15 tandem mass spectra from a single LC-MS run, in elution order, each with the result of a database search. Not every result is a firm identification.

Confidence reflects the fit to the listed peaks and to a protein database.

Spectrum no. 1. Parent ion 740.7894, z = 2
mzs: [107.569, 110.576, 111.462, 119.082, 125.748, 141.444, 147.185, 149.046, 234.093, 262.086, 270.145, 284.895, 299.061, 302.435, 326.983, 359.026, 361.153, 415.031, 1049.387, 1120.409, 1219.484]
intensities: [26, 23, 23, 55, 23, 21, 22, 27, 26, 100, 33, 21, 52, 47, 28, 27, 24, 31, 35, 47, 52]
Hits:
#1 TC(cam)VAD(-h2o)ESAENC(cam)DK, probability 15%
#2 TC(cam)VADESAENC(cam)D(-h2o)K, probability 15%
The fragments leave the site open.
Labelled peaks, taking the likeliest candidate:
- 234.09: a2+
- 262.09: b2+
- 361.15: b3+
- 1049.39: y9+
- 1120.41: y10+
- 1219.48: y11+

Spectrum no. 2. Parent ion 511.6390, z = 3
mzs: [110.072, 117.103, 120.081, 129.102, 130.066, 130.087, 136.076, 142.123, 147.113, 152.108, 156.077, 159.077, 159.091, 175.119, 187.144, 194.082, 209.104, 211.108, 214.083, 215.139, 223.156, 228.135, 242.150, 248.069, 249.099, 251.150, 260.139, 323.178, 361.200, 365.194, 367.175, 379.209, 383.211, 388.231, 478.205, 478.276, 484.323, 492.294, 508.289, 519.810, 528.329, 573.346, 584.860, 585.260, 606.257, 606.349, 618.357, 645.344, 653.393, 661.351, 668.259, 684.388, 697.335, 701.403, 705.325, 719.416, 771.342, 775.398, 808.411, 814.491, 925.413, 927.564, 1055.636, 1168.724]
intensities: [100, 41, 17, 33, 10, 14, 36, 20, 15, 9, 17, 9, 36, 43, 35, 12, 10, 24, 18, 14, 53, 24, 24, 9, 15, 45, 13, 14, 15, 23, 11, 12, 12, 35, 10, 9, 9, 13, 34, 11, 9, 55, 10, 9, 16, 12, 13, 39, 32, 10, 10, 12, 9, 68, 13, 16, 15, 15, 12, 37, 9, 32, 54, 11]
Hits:
#1 VQHIQLLQK(cam)NVR, probability 75%
Labelled peaks:
- 110.07: H immonium
- 175.12: y1+
- 211.11: b2-NH3+
- 223.16: int HI-CO
- 228.14: b2+
- 242.15: int IQ
- 251.15: int HI
- 365.19: b3+
- 379.21: int QHI
- 388.23: y3+
- 478.28: b4+
- 492.29: int HIQL
- 519.81: y8-NH3++
- 573.35: y4+
- 584.86: y9++
- 653.39: y10++
- 684.39: y5-NH3+
- 701.40: y5+
- 719.42: b6+
- 814.49: y6+
- 927.56: y7+
- 1055.64: y8+
- 1168.72: y9+

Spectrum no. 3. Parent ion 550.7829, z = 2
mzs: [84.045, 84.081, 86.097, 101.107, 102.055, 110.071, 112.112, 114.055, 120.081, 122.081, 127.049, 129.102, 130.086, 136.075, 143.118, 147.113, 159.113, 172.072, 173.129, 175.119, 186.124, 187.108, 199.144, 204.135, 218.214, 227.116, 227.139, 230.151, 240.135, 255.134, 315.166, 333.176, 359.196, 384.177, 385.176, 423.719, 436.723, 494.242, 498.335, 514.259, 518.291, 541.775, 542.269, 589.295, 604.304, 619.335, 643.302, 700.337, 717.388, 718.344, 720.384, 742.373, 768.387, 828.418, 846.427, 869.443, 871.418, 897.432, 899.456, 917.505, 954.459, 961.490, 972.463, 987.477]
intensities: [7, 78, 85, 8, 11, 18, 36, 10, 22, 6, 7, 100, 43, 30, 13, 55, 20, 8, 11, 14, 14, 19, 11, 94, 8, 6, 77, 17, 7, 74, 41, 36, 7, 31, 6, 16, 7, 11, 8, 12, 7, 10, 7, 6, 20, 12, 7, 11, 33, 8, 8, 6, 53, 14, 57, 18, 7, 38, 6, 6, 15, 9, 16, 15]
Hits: no peptide assigned

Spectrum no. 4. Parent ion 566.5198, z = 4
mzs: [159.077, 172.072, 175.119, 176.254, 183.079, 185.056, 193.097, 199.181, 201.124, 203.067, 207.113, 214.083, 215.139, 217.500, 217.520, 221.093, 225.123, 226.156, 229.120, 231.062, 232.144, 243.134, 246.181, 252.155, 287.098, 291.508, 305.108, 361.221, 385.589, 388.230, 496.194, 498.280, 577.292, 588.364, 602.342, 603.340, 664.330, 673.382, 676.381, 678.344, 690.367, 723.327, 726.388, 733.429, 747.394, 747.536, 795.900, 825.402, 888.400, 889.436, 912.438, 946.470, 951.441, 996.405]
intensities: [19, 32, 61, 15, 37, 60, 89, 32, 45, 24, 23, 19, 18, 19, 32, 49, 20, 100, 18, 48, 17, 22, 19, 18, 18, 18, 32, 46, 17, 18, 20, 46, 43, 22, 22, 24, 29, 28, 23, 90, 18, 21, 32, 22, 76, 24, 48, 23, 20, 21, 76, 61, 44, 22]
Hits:
#1 DDGC(cam)PKPPEIAHGYVEHSVR, probability 90%
Labelled peaks:
- 175.12: y1+
- 203.07: a2+
- 231.06: b2+
- 361.22: y3+
- 498.28: y4+
- 678.34: y18+++
- 726.39: y6+
- 795.90: y14++
- 889.44: y7+
- 946.47: y8+
- 996.41: b9+

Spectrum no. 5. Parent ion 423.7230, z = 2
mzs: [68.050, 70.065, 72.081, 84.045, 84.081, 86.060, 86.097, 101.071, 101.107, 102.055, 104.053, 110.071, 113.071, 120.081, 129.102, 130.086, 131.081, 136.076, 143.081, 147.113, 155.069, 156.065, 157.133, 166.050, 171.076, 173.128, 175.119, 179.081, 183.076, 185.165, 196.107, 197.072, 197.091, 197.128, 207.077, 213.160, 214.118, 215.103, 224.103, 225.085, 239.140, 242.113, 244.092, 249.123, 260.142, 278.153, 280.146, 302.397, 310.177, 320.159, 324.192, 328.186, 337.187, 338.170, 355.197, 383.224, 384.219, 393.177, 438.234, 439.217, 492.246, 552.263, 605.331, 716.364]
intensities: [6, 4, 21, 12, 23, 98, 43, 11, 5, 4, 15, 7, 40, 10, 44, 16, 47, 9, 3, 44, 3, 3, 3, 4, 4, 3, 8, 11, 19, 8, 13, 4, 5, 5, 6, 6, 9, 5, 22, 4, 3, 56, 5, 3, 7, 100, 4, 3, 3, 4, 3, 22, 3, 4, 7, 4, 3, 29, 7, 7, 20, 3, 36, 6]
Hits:
#1 (ac)-AQLVDMK, probability 80%
Labelled peaks:
- 72.08: V immonium
- 84.05: Q-NH3 immonium
- 84.08: K-NH3 immonium
- 86.06: a1+
- 86.10: L/I immonium
- 101.07: Q immonium
- 101.11: K immonium
- 104.05: M immonium
- 129.10: y1-H2O+
- 130.09: y1-NH3+
- 147.11: y1+
- 185.17: int LV-CO
- 213.16: int LV
- 214.12: a2+
- 215.10: int VD
- 224.10: b2-H2O+
- 225.09: b2-NH3+
- 242.11: b2+
- 260.14: y2-H2O+
- 278.15: y2+
- 328.19: int LVD
- 337.19: b3-H2O+
- 338.17: b3-NH3+
- 355.20: b3+
- 393.18: y3+
- 492.25: y4+
- 552.26: b5-NH3+
- 605.33: y5+
- 716.36: y6-NH3+

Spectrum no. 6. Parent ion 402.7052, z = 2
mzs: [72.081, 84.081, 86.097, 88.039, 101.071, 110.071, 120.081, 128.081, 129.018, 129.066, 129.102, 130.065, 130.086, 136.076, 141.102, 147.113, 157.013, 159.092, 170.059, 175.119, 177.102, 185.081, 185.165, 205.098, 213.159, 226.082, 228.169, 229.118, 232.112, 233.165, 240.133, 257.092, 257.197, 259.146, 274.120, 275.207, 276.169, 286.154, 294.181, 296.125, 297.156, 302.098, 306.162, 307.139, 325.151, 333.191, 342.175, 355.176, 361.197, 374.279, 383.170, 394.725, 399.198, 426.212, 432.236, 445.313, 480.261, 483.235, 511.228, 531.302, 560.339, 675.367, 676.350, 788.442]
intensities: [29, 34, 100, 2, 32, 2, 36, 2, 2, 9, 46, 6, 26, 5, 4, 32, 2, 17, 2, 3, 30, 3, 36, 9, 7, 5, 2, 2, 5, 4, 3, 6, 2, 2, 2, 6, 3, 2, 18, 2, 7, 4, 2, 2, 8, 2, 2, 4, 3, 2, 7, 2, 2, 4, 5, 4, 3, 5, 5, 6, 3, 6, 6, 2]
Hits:
#1 GAD(-h2o)VWFK, probability 90%
Labelled peaks:
- 72.08: V immonium
- 84.08: K-NH3 immonium
- 101.07: a2+
- 120.08: F immonium
- 129.07: b2+
- 129.10: y1-H2O+
- 130.09: y1-NH3+
- 147.11: y1+
- 159.09: W immonium
- 226.08: b3+
- 276.17: y2-H2O+
- 294.18: y2+
- 297.16: a4+
- 307.14: b4-H2O+
- 325.15: b4+
- 383.17: int D(-h2o)VW
- 480.26: y3+
- 483.24: a5+
- 511.23: b5+
- 676.35: y5+

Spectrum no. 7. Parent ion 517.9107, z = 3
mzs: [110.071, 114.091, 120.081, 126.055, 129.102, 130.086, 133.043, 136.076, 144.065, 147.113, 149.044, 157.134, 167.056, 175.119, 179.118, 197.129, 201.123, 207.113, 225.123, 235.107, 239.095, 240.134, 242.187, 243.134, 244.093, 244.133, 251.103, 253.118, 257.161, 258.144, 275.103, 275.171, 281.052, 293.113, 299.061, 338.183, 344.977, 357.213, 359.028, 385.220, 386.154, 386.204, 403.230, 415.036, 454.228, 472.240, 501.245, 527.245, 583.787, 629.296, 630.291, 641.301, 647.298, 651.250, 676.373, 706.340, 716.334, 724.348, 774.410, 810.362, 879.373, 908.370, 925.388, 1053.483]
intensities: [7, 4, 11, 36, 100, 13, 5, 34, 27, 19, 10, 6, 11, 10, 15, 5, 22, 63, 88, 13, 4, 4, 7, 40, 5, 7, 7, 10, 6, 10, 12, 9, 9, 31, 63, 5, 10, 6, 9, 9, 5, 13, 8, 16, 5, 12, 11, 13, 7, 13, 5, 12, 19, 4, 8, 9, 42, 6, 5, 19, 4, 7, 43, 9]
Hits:
#1 (ac)-EVDLKDYEDQQK, probability 85%
Labelled peaks:
- 129.10: y1-H2O+
- 130.09: y1-NH3+
- 136.08: Y immonium
- 144.07: a1+
- 147.11: y1+
- 243.13: a2+
- 253.12: b2-H2O+
- 257.16: y2-H2O+
- 258.14: y2-NH3+
- 275.17: y2+
- 357.21: int DLK
- 385.22: y3-H2O+
- 386.15: b3+
- 386.20: y3-NH3+
- 403.23: y3+
- 472.24: int DLKD
- 527.25: y8++
- 583.79: y9++
- 641.30: y10++
- 647.30: y5+
- 724.35: b6-H2O+
- 810.36: y6+
- 908.37: y7-NH3+
- 925.39: y7+
- 1053.48: y8+

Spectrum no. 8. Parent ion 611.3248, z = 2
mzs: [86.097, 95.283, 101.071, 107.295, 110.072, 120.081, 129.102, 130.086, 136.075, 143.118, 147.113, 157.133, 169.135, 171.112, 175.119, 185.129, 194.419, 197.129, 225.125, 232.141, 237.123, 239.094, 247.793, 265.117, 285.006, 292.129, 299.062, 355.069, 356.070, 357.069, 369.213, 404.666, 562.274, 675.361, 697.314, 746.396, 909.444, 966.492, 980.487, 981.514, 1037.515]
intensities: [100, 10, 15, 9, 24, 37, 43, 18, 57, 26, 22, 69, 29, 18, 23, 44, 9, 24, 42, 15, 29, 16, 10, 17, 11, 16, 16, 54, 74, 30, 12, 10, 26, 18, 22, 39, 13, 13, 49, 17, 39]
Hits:
#1 AIAGYALAQMGR, probability 99%
Labelled peaks:
- 86.10: L/I immonium
- 101.07: Q immonium
- 136.08: Y immonium
- 157.13: a2+
- 175.12: y1+
- 185.13: b2+
- 232.14: y2+
- 292.13: int AGY
- 562.27: y5+
- 675.36: y6+
- 746.40: y7+
- 909.44: y8+
- 966.49: y9+
- 1037.52: y10+

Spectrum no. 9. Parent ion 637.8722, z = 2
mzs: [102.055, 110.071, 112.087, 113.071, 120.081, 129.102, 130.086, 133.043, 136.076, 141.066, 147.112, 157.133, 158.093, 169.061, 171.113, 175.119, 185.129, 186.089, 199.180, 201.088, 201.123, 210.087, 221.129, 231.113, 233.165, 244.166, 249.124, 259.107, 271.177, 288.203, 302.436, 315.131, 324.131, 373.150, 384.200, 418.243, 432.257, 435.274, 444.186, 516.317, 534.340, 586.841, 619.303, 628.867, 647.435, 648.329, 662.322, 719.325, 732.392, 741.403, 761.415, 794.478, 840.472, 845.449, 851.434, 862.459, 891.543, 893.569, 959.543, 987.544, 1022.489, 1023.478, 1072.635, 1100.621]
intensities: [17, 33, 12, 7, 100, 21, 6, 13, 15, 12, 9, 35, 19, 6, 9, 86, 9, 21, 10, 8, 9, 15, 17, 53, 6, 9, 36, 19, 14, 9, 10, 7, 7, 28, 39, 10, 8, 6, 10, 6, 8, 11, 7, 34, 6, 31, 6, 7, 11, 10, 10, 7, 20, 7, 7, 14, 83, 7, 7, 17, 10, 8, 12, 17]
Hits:
#1 (ac)-ANRPFLVFIR, probability 60%
Labelled peaks:
- 112.09: R-NH3 immonium
- 120.08: F immonium
- 158.09: y1-NH3+
- 175.12: y1+
- 210.09: b2-H2O+
- 271.18: y2-NH3+
- 288.20: y2+
- 384.20: b3+
- 418.24: y3-NH3+
- 435.27: y3+
- 534.34: y4+
- 628.87: parent-H2O++
- 741.40: b6+
- 840.47: b7+
- 891.54: y7+
- 959.54: a8+
- 987.54: b8+
- 1072.64: a9+
- 1100.62: b9+

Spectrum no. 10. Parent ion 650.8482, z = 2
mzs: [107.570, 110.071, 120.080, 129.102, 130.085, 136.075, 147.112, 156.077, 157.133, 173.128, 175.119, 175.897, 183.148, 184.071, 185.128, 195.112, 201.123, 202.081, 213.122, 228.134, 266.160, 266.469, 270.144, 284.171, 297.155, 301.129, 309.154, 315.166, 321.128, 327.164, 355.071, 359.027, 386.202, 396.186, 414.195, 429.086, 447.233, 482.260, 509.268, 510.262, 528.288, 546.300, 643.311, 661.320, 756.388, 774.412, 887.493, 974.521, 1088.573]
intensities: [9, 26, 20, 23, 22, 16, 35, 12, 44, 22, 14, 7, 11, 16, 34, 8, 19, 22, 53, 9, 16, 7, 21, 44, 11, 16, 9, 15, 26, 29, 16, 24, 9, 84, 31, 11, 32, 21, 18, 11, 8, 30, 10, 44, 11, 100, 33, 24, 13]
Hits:
#1 (fo)-ALNSIIDVYHK, probability 90%
Labelled peaks:
- 110.07: H immonium
- 129.10: y1-H2O+
- 130.09: y1-NH3+
- 136.08: Y immonium
- 147.11: y1+
- 173.13: int SI-CO
- 184.07: int NS-H2O
- 185.13: a2+
- 195.11: b2-H2O+
- 201.12: int SI
- 202.08: int NS
- 213.12: b2+
- 228.13: int LN
- 266.16: y2-H2O+
- 284.17: y2+
- 297.16: int LNS-H2O
- 301.13: int YH
- 309.15: b3-H2O+
- 315.17: int LNS
- 327.16: b3+
- 386.20: a4+
- 396.19: b4-H2O+
- 414.20: b4+
- 447.23: y3+
- 509.27: b5-H2O+
- 528.29: y4-H2O+
- 546.30: y4+
- 643.31: y5-H2O+
- 661.32: y5+
- 774.41: y6+
- 887.49: y7+
- 974.52: y8+
- 1088.57: y9+

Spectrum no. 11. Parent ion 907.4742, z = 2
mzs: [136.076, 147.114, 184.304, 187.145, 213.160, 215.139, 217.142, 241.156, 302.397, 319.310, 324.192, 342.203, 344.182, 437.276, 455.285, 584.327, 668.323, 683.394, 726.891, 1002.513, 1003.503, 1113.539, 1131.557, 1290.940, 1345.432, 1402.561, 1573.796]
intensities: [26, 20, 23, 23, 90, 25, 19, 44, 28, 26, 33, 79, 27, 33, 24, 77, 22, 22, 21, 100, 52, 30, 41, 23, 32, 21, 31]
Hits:
#1 (+26)-TITLEVEPSDTIENVK, probability 40%
Labelled peaks:
- 147.11: y1+
- 187.15: int IT-CO
- 213.16: a2+
- 215.14: int IT
- 241.16: b2+
- 324.19: b3-H2O+
- 342.20: b3+
- 344.18: int TLE
- 437.28: b4-H2O+
- 455.29: b4+
- 584.33: b5+
- 683.39: b6+
- 1002.51: y9+
- 1113.54: y10-H2O+
- 1131.56: y10+
- 1573.80: y14+

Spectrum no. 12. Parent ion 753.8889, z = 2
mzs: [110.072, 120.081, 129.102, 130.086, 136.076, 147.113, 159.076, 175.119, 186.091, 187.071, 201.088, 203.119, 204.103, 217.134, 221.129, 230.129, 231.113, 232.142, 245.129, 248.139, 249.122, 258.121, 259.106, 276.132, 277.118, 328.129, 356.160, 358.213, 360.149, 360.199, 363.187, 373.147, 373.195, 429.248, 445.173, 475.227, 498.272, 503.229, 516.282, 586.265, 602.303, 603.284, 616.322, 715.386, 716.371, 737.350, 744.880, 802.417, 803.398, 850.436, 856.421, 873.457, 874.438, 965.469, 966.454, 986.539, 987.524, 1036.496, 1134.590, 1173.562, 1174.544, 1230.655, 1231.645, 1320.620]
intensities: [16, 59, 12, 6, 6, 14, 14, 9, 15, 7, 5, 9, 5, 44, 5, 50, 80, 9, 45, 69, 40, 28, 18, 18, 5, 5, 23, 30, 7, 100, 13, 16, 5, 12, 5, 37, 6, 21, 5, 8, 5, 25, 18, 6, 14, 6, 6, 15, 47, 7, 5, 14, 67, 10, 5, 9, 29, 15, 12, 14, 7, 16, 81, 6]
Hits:
#1 QFPFLASIQN(deam)QGR, probability 98%
Labelled peaks:
- 120.08: F immonium
- 159.08: int AS
- 175.12: y1+
- 217.13: int FP-CO
- 232.14: y2+
- 245.13: int FP
- 248.14: a2+
- 258.12: b2-H2O+
- 259.11: b2-NH3+
- 276.13: b2+
- 356.16: b3-NH3+
- 358.21: int PFL
- 360.20: y3+
- 429.25: int PFLA
- 475.23: y4+
- 503.23: b4-NH3+
- 516.28: int PFLAS
- 586.27: y5-NH3+
- 603.28: y5+
- 616.32: y11++
- 716.37: y6+
- 744.88: parent-H2O++
- 803.40: y7+
- 856.42: y8-H2O+
- 874.44: y8+
- 987.52: y9+
- 1134.59: y10+
- 1231.65: y11+

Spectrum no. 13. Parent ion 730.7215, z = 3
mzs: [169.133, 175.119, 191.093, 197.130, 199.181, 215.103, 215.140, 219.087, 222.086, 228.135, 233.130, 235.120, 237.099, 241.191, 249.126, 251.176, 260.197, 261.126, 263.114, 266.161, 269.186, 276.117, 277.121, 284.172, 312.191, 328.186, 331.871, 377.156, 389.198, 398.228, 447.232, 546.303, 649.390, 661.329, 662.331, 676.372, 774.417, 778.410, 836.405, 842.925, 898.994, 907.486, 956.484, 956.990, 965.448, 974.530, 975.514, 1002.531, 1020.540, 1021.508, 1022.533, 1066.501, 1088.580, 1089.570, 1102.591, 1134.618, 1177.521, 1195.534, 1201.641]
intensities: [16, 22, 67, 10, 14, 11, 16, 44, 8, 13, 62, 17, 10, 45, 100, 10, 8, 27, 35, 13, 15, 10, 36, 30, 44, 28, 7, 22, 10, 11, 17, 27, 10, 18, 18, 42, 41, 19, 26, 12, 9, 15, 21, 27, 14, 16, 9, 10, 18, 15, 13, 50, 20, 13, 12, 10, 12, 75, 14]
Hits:
#1 M(ox)LTELEK(cam)ALNSIIDVYHK, probability 55%
#2 M(ox)LTE(cam)LEKALNSIIDVYHK, probability 10%
#3 M(ox)LTELE(cam)KALNSIIDVYHK, probability 10%
The fragments leave the site open.
Labelled peaks, taking the likeliest candidate:
- 197.13: b2-CH4SO+
- 233.13: a2+
- 261.13: b2+
- 266.16: y2-H2O+
- 284.17: y2+
- 328.19: int IDV
- 447.23: y3+
- 546.30: y4+
- 661.33: y5+
- 774.42: y6+
- 956.99: y16-NH3++
- 974.53: y8+
- 1022.53: b17++
- 1088.58: y9+
- 1102.59: b9+
- 1201.64: y10+

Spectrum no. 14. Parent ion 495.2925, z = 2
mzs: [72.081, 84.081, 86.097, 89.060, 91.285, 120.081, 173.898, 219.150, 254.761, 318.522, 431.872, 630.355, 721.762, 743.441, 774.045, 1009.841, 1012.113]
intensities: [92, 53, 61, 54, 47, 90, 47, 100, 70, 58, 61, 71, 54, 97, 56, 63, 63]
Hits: no peptide assigned

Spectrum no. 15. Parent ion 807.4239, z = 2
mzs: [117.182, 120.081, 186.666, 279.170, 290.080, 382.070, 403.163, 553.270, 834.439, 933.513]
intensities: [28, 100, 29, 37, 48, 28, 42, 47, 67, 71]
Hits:
#1 HSITNPLAVLC(cam)EFI, probability 90%
Labelled peaks:
- 120.08: F immonium
- 279.17: y2+
- 290.08: int C(cam)E
- 403.16: int LC(cam)E
- 553.27: b5+
- 834.44: b8+
- 933.51: b9+

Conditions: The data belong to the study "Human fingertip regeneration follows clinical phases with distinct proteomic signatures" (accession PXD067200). Material from Homo sapiens was analysed. Wound fluid proteins separated by gel; gel regions excised, reduced, alkylated, in-gel trypsin digested; retention time peptide standards spiked; nano-LC with trap column, 90 min gradient; Q Exactive HF data-dependent acquisition, label-free. Sample details: material: wound fluid; clinical group: fingertip amputation wound; treatment: silicone finger cap. Enzymatic digestion was performed using trypsin. MS/MS acquired on Q Exactive HF.